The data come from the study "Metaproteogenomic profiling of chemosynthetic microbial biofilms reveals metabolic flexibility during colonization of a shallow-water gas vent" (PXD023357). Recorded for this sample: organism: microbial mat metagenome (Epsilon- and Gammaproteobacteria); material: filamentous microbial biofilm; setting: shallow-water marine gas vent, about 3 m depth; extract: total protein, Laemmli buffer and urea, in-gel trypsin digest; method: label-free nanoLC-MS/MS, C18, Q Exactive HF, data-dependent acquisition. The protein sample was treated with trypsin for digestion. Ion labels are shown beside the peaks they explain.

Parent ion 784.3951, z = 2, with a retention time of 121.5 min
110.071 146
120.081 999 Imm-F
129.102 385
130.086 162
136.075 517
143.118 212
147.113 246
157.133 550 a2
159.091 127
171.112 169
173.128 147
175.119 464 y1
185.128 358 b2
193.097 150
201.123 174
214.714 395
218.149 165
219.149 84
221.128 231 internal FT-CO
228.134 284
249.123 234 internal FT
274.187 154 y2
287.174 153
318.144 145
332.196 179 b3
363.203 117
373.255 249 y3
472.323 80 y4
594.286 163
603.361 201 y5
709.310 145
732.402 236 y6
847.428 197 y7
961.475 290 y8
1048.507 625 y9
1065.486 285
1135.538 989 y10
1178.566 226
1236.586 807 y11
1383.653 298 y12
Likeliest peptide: ALFTSSNDEMVVVR - 0.99
Modified residues: none | Monoisotopic mass: 1566.7712 Da | Precursor neutral mass: 1566.776 Da